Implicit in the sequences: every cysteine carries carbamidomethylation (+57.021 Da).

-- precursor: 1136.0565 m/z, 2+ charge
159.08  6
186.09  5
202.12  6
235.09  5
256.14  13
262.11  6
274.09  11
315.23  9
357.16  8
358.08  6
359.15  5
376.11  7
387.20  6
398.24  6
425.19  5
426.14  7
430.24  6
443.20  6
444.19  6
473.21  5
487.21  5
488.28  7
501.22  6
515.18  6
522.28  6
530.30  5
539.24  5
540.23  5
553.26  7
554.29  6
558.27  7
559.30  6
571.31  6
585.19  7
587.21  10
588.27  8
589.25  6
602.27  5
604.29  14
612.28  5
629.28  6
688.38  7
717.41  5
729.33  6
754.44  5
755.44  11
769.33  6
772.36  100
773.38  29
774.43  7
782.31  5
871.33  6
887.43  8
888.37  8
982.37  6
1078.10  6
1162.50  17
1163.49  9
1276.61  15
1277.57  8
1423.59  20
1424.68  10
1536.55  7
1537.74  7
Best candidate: DSALNSFIFNFQDPAQTLSR, 99%
Mass error: +0.7 ppm
Bonds covered: 10 of 19
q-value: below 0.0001
Taxon: Trichodesmium erythraeum
Fragment matches:
159.08  6 <unassigned>
186.09  5 <unassigned>
202.12  6 <unassigned>
235.09  5 <unassigned>
256.14  13 <b(3)-H2O>
262.11  6 <y(2)>
274.09  11 <b(3)>
315.23  9 <unassigned>
357.16  8 <y(3)-H2O>
358.08  6 <unassigned>
359.15  5 <unassigned>
376.11  7 <unassigned>
387.20  6 <b(4)>
398.24  6 <unassigned>
425.19  5 <unassigned>
426.14  7 <unassigned>
430.24  6 <unassigned>
443.20  6 <unassigned>
444.19  6 <unassigned>
473.21  5 <a(5)>
487.21  5 <unassigned>
488.28  7 <unassigned>
501.22  6 <b(5)>
515.18  6 <unassigned>
522.28  6 <unassigned>
530.30  5 <unassigned>
539.24  5 <unassigned>
540.23  5 <unassigned>
553.26  7 <unassigned>
554.29  6 <unassigned>
558.27  7 <unassigned>
559.30  6 <unassigned>
571.31  6 <b(6)-NH3>
585.19  7 <unassigned>
587.21  10 <y(5)-NH3>
588.27  8 <unassigned>
589.25  6 <unassigned>
602.27  5 <unassigned>
604.29  14 <y(5)>
612.28  5 <unassigned>
629.28  6 <unassigned>
688.38  7 <unassigned>
717.41  5 <b(7)-H2O>
729.33  6 <unassigned>
754.44  5 <y(7)-H2O>
755.44  11 <y(7)-NH3>
769.33  6 <unassigned>
772.36  100 <y(7)>
773.38  29 <y(7) 13C>
774.43  7 <unassigned>
782.31  5 <unassigned>
871.33  6 <unassigned>
887.43  8 <y(8)>
888.37  8 <unassigned>
982.37  6 <unassigned>
1078.10  6 <unassigned>
1162.50  17 <y(10)>
1163.49  9 <y(10) 13C>
1276.61  15 <y(11)>
1277.57  8 <y(11) 13C>
1423.59  20 <y(12)>
1424.68  10 <y(12) 13C>
1536.55  7 <unassigned>
1537.74  7 <unassigned>

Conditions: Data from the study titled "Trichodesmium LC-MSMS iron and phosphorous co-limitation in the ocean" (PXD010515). The analysed material came from Trichodesmium erythraeum IMS101. Recorded for this sample: strain: IMS101. Protease for the digest: trypsin. The experiment used Orbitrap Fusion as its mass spectrometer. The fragment scans are low resolution (about ±0.5 m/z).